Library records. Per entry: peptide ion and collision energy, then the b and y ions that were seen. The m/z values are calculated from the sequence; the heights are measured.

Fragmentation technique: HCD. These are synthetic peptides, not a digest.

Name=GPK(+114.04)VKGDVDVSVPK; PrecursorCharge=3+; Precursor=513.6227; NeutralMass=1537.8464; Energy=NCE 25
| Ion m/z | Relative intensity | annotation |
| --- | --- | --- |
| 1196.627 | 3.8 | b(11) |
| 1010.527 | 3.8 | b(9) |
| 915.478 | 12.5 | y(9) |
| 895.500 | 3.8 | b(8) |
| 858.457 | 2.5 | y(8) |
| 796.431 | 6.2 | b(7) |
| 743.430 | 11.3 | y(7) |
| 741.420 | 6.2 | y(13)++ |
| 696.878 | 2.5 | b(13)++ |
| 692.893 | 32.5 | y(12)++ |
| 648.351 | 17.5 | b(12)++ |
| 644.361 | 42.5 | y(6) |
| 624.383 | 3.8 | b(5) |
| 598.817 | 37.5 | b(11)++ |
| 571.824 | 31.3 | y(11)++ |
| 555.301 | 22.5 | b(10)++ |
| 529.334 | 26.3 | y(5) |
| 522.290 | 17.5 | y(10)++ |
| 505.767 | 45.0 | b(9)++ |
| 496.288 | 27.5 | b(4) |
| 458.243 | 2.5 | y(9)++ |
| 448.253 | 23.7 | b(8)++ |
| 430.266 | 23.7 | y(4) |
| 398.719 | 32.5 | b(7)++ |
| 397.219 | 27.5 | b(3) |
| 372.219 | 5.0 | y(7)++ |
| 343.234 | 6.2 | y(3) |
| 341.206 | 3.8 | b(6)++ |
| 322.684 | 1.3 | y(6)++ |
| 312.695 | 5.0 | b(5)++ |
| 265.171 | 2.5 | y(5)++ |
| 244.166 | 100.0 | y(2) |
| 155.081 | 7.5 | b(2) |
| 147.113 | 8.8 | y(1) |

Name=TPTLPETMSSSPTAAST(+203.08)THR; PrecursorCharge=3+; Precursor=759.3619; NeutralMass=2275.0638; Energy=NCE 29
| Ion m/z | Relative intensity | annotation |
| --- | --- | --- |
| 1144.559 | 36.0 | y(9) |
| 1132.519 | 28.0 | b(11) |
| 1047.506 | 16.0 | y(8) |
| 958.455 | 7.0 | b(9) |
| 946.459 | 26.0 | y(7) |
| 932.423 | 53.0 | y(16)++ |
| 875.422 | 39.0 | y(6) |
| 871.423 | 16.0 | b(8) |
| 804.385 | 44.0 | y(5) |
| 740.383 | 20.0 | b(7) |
| 717.353 | 20.0 | y(4) |
| 639.335 | 13.0 | b(6) |
| 616.299 | 6.0 | y(10)++ |
| 572.783 | 17.0 | y(9)++ |
| 413.239 | 100.0 | b(4) |
| 312.178 | 16.0 | y(2) |
| 300.155 | 44.0 | b(3) |
| 199.108 | 53.0 | b(2) |
| 175.119 | 15.0 | y(1) |

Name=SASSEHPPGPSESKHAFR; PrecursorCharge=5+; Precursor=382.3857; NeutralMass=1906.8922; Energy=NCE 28
| Ion m/z | Relative intensity | annotation |
| --- | --- | --- |
| 1212.612 | 2.0 | y(11) |
| 1115.559 | 3.0 | y(10) |
| 961.485 | 4.0 | y(8) |
| 874.453 | 4.0 | y(7) |
| 745.410 | 12.0 | y(6) |
| 658.378 | 5.0 | y(5) |
| 655.336 | 100.0 | y(12)++ |
| 606.810 | 44.0 | y(11)++ |
| 599.242 | 1.0 | b(6) |
| 583.948 | 4.0 | y(16)+++ |
| 558.283 | 20.0 | y(10)++ |
| 554.938 | 13.0 | y(15)+++ |
| 530.283 | 53.0 | y(4) |
| 529.773 | 19.0 | y(9)++ |
| 525.927 | 2.0 | y(14)+++ |
| 482.913 | 9.0 | y(13)+++ |
| 481.246 | 25.0 | y(8)++ |
| 437.730 | 6.0 | y(7)++ |
| 437.226 | 27.0 | y(12)+++ |
| 425.688 | 2.0 | b(9)++ |
| 404.876 | 9.0 | y(11)+++ |
| 393.224 | 27.0 | y(3) |
| 373.209 | 16.0 | y(6)++ |
| 353.517 | 11.0 | y(9)+++ |
| 329.693 | 4.0 | y(5)++ |
| 322.187 | 9.0 | y(2) |
| 265.645 | 25.0 | y(4)++ |
| 249.142 | 3.0 | y(6)+++ |
| 175.119 | 10.0 | y(1) |
| 159.076 | 29.0 | b(2) |

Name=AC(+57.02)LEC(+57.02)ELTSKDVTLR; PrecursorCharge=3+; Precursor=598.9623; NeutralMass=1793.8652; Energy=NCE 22
| Ion m/z | Relative intensity | annotation |
| --- | --- | --- |
| 919.521 | 1.0 | y(8) |
| 862.421 | 3.0 | y(14)++ |
| 782.406 | 100.0 | y(13)++ |
| 725.864 | 43.0 | y(12)++ |
| 661.343 | 18.0 | y(11)++ |
| 603.346 | 2.0 | y(5) |
| 581.327 | 3.0 | y(10)++ |
| 516.806 | 3.0 | y(9)++ |
| 488.319 | 2.0 | y(4) |
| 474.202 | 2.0 | b(4) |
| 460.264 | 4.0 | y(8)++ |
| 409.740 | 2.0 | y(7)++ |
| 389.251 | 2.0 | y(3) |
| 345.159 | 6.0 | b(3) |
| 232.075 | 35.0 | b(2) |
| 175.119 | 2.0 | y(1) |

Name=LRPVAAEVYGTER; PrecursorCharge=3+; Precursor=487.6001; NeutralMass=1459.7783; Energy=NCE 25
| Ion m/z | Relative intensity | annotation |
| --- | --- | --- |
| 853.405 | 5.0 | y(7) |
| 836.499 | 47.0 | b(8) |
| 737.430 | 93.0 | b(7) |
| 724.362 | 20.0 | y(6) |
| 674.354 | 9.0 | y(12)++ |
| 625.294 | 100.0 | y(5) |
| 608.388 | 25.0 | b(6) |
| 537.351 | 17.0 | b(5) |
| 500.285 | 2.0 | b(9)++ |
| 466.314 | 3.0 | b(4) |
| 462.231 | 76.0 | y(4) |
| 418.753 | 17.0 | b(8)++ |
| 405.209 | 8.0 | y(3) |
| 369.219 | 21.0 | b(7)++ |
| 362.685 | 6.0 | y(6)++ |
| 313.151 | 22.0 | y(5)++ |
| 304.698 | 9.0 | b(6)++ |
| 270.192 | 2.0 | b(2) |
| 269.179 | 2.0 | b(5)++ |
| 175.119 | 4.0 | y(1) |

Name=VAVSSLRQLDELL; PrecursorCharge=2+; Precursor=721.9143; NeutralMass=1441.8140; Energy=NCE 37
| Ion m/z | Relative intensity | annotation |
| --- | --- | --- |
| 1343.753 | 6.0 | y(12) |
| 1311.727 | 3.0 | b(12) |
| 1272.716 | 17.0 | y(11) |
| 1198.643 | 67.0 | b(11) |
| 1173.647 | 38.0 | y(10) |
| 1086.615 | 15.0 | y(9) |
| 1069.600 | 65.0 | b(10) |
| 999.583 | 6.0 | y(8) |
| 954.573 | 8.0 | b(9) |
| 886.499 | 10.0 | y(7) |
| 841.489 | 11.0 | b(8) |
| 535.304 | 3.0 | b(10)++ |
| 477.790 | 2.0 | b(9)++ |
| 421.248 | 2.0 | b(8)++ |
| 357.213 | 6.0 | b(4) |
| 270.181 | 14.0 | b(3) |
| 245.186 | 28.0 | y(2) |
| 171.113 | 100.0 | b(2) |
| 132.102 | 17.0 | y(1) |

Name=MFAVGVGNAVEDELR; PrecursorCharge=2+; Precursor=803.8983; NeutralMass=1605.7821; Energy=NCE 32
| Ion m/z | Relative intensity | annotation |
| --- | --- | --- |
| 1328.680 | 18.0 | y(13) |
| 1257.643 | 21.0 | y(12) |
| 1158.575 | 100.0 | y(11) |
| 1101.553 | 20.0 | y(10) |
| 1002.485 | 87.0 | y(9) |
| 946.482 | 4.0 | b(10) |
| 945.464 | 15.0 | y(8) |
| 847.413 | 1.0 | b(9) |
| 831.421 | 14.0 | y(7) |
| 760.384 | 20.0 | y(6) |
| 662.333 | 4.0 | b(7) |
| 661.315 | 16.0 | y(5) |
| 629.325 | 3.0 | y(12)++ |
| 605.312 | 1.0 | b(6) |
| 579.791 | 1.0 | y(11)++ |
| 532.273 | 11.0 | y(4) |
| 506.243 | 10.0 | b(5) |
| 449.222 | 4.0 | b(4) |
| 417.246 | 16.0 | y(3) |
| 350.153 | 80.0 | b(3) |
| 288.203 | 6.0 | y(2) |
| 279.116 | 52.0 | b(2) |
| 175.119 | 10.0 | y(1) |

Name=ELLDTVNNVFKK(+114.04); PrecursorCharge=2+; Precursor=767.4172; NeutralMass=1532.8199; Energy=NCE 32
| Ion m/z | Relative intensity | annotation |
| --- | --- | --- |
| 1291.700 | 35.0 | y(10) |
| 1178.616 | 71.0 | y(9) |
| 1063.589 | 48.0 | y(8) |
| 962.542 | 42.0 | y(7) |
| 863.473 | 100.0 | y(6) |
| 749.430 | 29.0 | y(5) |
| 637.343 | 10.0 | b(11)++ |
| 635.388 | 27.0 | y(4) |
| 572.293 | 11.0 | b(5) |
| 536.319 | 73.0 | y(3) |
| 389.251 | 74.0 | y(2) |
| 356.218 | 10.0 | b(3) |
| 261.156 | 60.0 | y(1) |
| 243.134 | 85.0 | b(2) |

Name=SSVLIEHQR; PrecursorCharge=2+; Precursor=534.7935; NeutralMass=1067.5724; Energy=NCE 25
| Ion m/z | Relative intensity | annotation |
| --- | --- | --- |
| 894.516 | 8.0 | y(7) |
| 795.447 | 66.0 | y(6) |
| 766.409 | 7.0 | b(7) |
| 682.363 | 100.0 | y(5) |
| 629.350 | 4.0 | b(6) |
| 569.279 | 95.0 | y(4) |
| 500.308 | 11.0 | b(5) |
| 491.277 | 18.0 | y(8)++ |
| 447.761 | 61.0 | y(7)++ |
| 440.236 | 34.0 | y(3) |
| 398.227 | 62.0 | y(6)++ |
| 387.224 | 49.0 | b(4) |
| 341.685 | 9.0 | y(5)++ |
| 303.178 | 18.0 | y(2) |
| 274.140 | 56.0 | b(3) |
| 175.119 | 8.0 | y(1) |
| 175.071 | 12.0 | b(2) |

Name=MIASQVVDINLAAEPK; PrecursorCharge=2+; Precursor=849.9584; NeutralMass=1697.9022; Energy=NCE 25
| Ion m/z | Relative intensity | annotation |
| --- | --- | --- |
| 1455.751 | 6.0 | b(14) |
| 1454.785 | 25.0 | y(14) |
| 1383.748 | 25.0 | y(13) |
| 1326.709 | 2.0 | b(13) |
| 1296.716 | 17.0 | y(12) |
| 1184.634 | 4.0 | b(11) |
| 1168.657 | 51.0 | y(11) |
| 1069.589 | 100.0 | y(10) |
| 970.520 | 59.0 | y(9) |
| 957.507 | 3.0 | b(9) |
| 855.493 | 13.0 | y(8) |
| 844.423 | 4.0 | b(8) |
| 784.438 | 2.0 | y(15)++ |
| 742.409 | 19.0 | y(7) |
| 729.396 | 5.0 | b(7) |
| 727.896 | 4.0 | y(14)++ |
| 648.862 | 3.0 | y(12)++ |
| 630.328 | 24.0 | b(6) |
| 628.366 | 5.0 | y(6) |
| 531.260 | 14.0 | b(5) |
| 515.282 | 7.0 | y(5) |
| 444.245 | 9.0 | y(4) |
| 403.201 | 11.0 | b(4) |
| 373.208 | 6.0 | y(3) |
| 316.169 | 19.0 | b(3) |
| 245.132 | 32.0 | b(2) |
| 244.166 | 22.0 | y(2) |
| 147.113 | 2.0 | y(1) |

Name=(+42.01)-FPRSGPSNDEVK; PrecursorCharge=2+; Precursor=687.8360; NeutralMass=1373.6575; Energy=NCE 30
| Ion m/z | Relative intensity | annotation |
| --- | --- | --- |
| 1228.559 | 30.0 | b(11) |
| 1185.586 | 6.0 | y(11) |
| 1129.491 | 100.0 | b(10) |
| 1088.533 | 1.0 | y(10) |
| 1000.448 | 63.0 | b(9) |
| 932.432 | 9.0 | y(9) |
| 885.421 | 11.0 | b(8) |
| 845.400 | 4.0 | y(8) |
| 788.378 | 5.0 | y(7) |
| 771.378 | 9.0 | b(7) |
| 684.346 | 1.0 | b(6) |
| 604.294 | 2.0 | y(5) |
| 593.297 | 46.0 | y(11)++ |
| 587.294 | 11.0 | b(5) |
| 565.249 | 1.0 | b(10)++ |
| 530.272 | 4.0 | b(4) |
| 500.728 | 5.0 | b(9)++ |
| 490.251 | 7.0 | y(4) |
| 443.240 | 10.0 | b(3) |
| 375.224 | 13.0 | y(3) |
| 246.181 | 60.0 | y(2) |
| 147.113 | 61.0 | y(1) |

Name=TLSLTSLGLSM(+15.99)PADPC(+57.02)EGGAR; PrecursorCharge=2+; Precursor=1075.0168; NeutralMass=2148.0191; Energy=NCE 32
| Ion m/z | Relative intensity | annotation |
| --- | --- | --- |
| 1633.731 | 2.0 | y(16) |
| 1546.699 | 2.0 | y(15) |
| 1433.615 | 13.0 | y(14) |
| 1376.593 | 3.0 | y(13) |
| 1263.509 | 11.0 | y(12) |
| 1176.477 | 6.0 | y(11) |
| 1029.442 | 40.0 | y(10) |
| 886.524 | 1.0 | b(9) |
| 861.352 | 6.0 | y(8) |
| 773.440 | 2.0 | b(8) |
| 746.325 | 100.0 | y(7) |
| 716.419 | 1.0 | b(7) |
| 603.335 | 1.0 | b(6) |
| 516.303 | 1.0 | b(5) |
| 489.242 | 2.0 | y(5) |
| 415.255 | 2.0 | b(4) |
| 360.199 | 9.0 | y(4) |
| 303.178 | 2.0 | y(3) |
| 302.171 | 10.0 | b(3) |
| 215.139 | 7.0 | b(2) |
| 175.119 | 3.0 | y(1) |

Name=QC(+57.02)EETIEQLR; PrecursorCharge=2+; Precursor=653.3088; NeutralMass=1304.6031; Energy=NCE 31
| Ion m/z | Relative intensity | annotation |
| --- | --- | --- |
| 1177.552 | 15.0 | y(9) |
| 1017.521 | 83.0 | y(8) |
| 888.479 | 64.0 | y(7) |
| 759.436 | 86.0 | y(6) |
| 658.388 | 61.0 | y(5) |
| 545.304 | 100.0 | y(4) |
| 418.139 | 4.0 | b(3) |
| 416.262 | 35.0 | y(3) |
| 289.096 | 15.0 | b(2) |
| 288.203 | 13.0 | y(2) |
| 175.119 | 40.0 | y(1) |